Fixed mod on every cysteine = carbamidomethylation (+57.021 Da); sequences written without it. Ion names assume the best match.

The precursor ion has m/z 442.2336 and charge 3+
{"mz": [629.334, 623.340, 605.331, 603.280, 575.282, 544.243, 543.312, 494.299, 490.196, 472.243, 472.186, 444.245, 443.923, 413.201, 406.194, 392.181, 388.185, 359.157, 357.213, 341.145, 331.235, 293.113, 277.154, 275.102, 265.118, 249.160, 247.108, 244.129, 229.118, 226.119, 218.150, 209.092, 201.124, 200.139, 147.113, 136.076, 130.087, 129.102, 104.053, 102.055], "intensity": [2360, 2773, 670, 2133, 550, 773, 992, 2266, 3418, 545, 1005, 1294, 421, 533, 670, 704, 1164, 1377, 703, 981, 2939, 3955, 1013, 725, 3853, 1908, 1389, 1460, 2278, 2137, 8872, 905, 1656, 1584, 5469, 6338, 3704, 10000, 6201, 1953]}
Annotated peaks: y1 +K 147.113 | y2 +A 218.150 | y3 +I 331.235 | y4 +Y 494.299 | y5 +E 623.340 | b4 490.196 | b5 +L 603.280 | y1-H2O 129.102 | y1-NH3 130.087 | y2-H2O 200.139 | y2-NH3 201.124 | y5-H2O 605.331 | b4-H2O 472.186 | internal DL 229.118 | internal DK 244.129 | internal YI-CO 249.160 | internal EY-CO 265.118 | internal EY-H2O 275.102 | internal YI 277.154 | internal EY 293.113 | internal KDL 357.213 | internal DKD 359.157 | internal VEY 392.181 | internal DKDL 472.243 | imm. E 102.055 | imm. M 104.053 | imm. Y 136.076
Proposed peptide: MDKDLVEYIAK - 99%
Modifications: none; Elemental formula: C59H97N13O19S; Theoretical neutral mass: 1323.6744 Da; Error: +3.4 ppm; Bond coverage: 7 of 10; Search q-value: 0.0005; Protein match: RNA-binding protein KhpA (khpA, A0A0B7GW64); Precursor neutral mass: 1323.679 Da; Order taken from the database: M1-D4

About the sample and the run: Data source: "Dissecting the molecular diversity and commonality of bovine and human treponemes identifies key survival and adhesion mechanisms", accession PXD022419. Digestion was done with trypsin. Acquisition instrument: Q Exactive.